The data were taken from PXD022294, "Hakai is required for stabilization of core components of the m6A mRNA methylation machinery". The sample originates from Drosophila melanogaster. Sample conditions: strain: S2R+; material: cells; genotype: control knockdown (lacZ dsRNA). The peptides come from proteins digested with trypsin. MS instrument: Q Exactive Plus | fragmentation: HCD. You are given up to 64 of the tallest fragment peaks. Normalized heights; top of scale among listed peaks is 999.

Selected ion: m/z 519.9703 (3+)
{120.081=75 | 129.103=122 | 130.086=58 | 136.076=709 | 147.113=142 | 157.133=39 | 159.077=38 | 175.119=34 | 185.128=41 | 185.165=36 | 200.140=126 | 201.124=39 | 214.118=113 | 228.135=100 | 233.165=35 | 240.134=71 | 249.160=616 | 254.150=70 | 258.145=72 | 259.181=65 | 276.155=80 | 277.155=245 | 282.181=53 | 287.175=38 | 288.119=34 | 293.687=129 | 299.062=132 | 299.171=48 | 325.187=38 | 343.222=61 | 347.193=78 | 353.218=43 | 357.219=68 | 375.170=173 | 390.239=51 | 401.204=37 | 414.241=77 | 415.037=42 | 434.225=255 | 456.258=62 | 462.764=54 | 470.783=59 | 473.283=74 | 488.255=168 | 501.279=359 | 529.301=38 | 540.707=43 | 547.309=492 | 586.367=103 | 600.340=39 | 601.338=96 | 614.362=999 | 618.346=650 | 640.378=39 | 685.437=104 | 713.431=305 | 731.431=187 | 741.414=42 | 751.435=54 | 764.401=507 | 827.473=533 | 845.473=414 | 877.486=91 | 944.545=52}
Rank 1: SRGSLLVNLALSAEK
Assignment confidence: confident, 99%
Calculated mass: 1556.8886 Da; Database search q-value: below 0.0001; Taxon: Drosophila melanogaster; Precursor neutral mass: 1556.889 Da
Labelled peaks:
mz,ion
147.113,y1
276.155,y2
347.193,y3
434.225,y4
547.309,y5
618.346,y6
731.431,y7
845.473,y8
944.545,y9
501.279,b5
614.362,b6
713.431,b7
357.219,b7++
827.473,b8
414.241,b8++
470.783,b9++
129.103,y1-H2O
130.086,y1-NH3
258.145,y2-H2O
529.301,y5-H2O
600.340,y6-H2O
299.171,b6-NH3++
473.283,a5
586.367,a6
685.437,a7
157.133,int(LA-CO)
159.077,int(SA)
185.128,int(LA)
200.140,int(NL-CO)
201.124,int(SL)
214.118,int(VN)
228.135,int(NL)
288.119,int(SAE)
401.204,int(LSAE)
Probable second peptide in the scan: YLYIIC(nem)K, 2+, precursor 520.78. Ions: b2 277.155, y2 375.170, y3 488.255, y4 601.338, y5 764.401, y6 877.486